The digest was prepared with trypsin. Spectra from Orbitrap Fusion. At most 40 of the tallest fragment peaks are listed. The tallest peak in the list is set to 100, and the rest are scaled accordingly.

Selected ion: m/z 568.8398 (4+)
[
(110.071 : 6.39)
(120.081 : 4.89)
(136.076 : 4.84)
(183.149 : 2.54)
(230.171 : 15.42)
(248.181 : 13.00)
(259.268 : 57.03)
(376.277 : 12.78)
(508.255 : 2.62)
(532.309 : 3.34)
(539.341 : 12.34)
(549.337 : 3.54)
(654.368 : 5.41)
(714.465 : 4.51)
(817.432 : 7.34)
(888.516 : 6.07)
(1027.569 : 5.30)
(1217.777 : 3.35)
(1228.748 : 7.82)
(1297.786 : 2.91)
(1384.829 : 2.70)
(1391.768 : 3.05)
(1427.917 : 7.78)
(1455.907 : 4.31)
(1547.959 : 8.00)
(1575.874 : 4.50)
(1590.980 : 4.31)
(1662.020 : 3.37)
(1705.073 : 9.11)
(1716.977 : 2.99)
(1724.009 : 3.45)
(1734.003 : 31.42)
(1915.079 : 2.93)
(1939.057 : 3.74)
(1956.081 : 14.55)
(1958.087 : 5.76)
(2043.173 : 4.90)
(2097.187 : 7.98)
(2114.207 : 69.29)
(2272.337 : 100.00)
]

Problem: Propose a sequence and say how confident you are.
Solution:
- [+229.1629]-YRPIEK[+229.1629]PIYDYK[+229.1629] 99%

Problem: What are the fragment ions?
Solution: 2272.337: precursor, 1734.003: b10, 230.171: intact tag, 376.277: y1, 539.341: y2, 1228.748: b6-NH3, 1427.917: a8, 817.432: y4, 888.516: b5, 654.368: y3, 1027.569: y6, 136.076: immonium Y, 1455.907: b8, 549.337: b2, 1724.009: y10, 532.309: b2-NH3, 1716.977: b10-NH3, 1384.829: y7

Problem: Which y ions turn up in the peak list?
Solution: y1, y2, y3, y4, y6, y7 and y10.

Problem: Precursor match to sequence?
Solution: The mass error is +2.9 ppm, as the calculated m/z is 568.8382.